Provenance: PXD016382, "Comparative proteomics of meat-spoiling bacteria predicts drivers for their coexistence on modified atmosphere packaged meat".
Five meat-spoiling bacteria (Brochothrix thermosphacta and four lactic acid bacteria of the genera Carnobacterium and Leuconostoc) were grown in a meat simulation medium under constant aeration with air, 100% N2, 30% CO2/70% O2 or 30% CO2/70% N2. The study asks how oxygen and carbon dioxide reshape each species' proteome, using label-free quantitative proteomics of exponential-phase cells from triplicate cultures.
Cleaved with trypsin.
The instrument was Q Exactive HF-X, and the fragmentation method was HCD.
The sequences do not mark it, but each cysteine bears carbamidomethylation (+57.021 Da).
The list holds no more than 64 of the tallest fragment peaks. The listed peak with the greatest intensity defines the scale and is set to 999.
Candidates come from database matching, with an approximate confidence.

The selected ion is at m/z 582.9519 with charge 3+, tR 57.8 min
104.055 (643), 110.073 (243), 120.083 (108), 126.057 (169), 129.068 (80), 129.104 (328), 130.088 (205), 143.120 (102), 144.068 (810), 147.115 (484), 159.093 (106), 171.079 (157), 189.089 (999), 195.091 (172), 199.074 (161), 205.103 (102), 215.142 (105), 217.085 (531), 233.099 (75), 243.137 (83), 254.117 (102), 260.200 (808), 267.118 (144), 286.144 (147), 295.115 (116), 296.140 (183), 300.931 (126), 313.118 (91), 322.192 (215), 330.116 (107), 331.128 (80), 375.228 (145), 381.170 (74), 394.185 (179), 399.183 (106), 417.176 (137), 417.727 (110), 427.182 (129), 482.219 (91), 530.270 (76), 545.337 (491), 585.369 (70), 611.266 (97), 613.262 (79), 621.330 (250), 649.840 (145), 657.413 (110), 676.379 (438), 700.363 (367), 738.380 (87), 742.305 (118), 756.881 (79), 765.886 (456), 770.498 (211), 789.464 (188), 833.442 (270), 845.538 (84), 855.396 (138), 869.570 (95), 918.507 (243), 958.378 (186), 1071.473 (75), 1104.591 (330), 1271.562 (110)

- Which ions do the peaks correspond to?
  104.06 -> M immonium, 110.07 -> H immonium, 129.10 -> y1-18, 130.09 -> y1-17, 147.12 -> y1, 159.09 -> W immonium, 189.09 -> a2, 195.09 -> int. GH, 199.07 -> b2-18, 205.10 -> int. TM-28, 215.14 -> int. EI-28, 217.09 -> b2, 233.10 -> int. TM, 243.14 -> int. EI, 260.20 -> y2, 286.14 -> int. GLD, 296.14 -> int. TGH, 330.12 -> b3-18, 375.23 -> y3, 381.17 -> int. GHW, 427.18 -> int. MTGH, 482.22 -> int. TGHW, 545.34 -> y5, 621.33 -> y10^2, 649.84 -> y11^2, 676.38 -> y6, 700.36 -> y12^2, 756.88 -> y13-18^2, 765.89 -> y13^2, 789.46 -> y7, 918.51 -> y8, 958.38 -> b8, 1071.47 -> b9, 1104.59 -> y9

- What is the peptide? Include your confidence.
  DTMTGHWEIMGLDIK
Assignment confidence: very high, 99%
Close rivals: none

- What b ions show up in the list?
  b2, b8 and b9.

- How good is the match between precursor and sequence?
  The expected m/z is 582.9445, making the error +12.7 ppm.

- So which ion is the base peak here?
  What appears at m/z 189.089 is a2, namely the first 2 residues (DT), charge 1+, minus CO.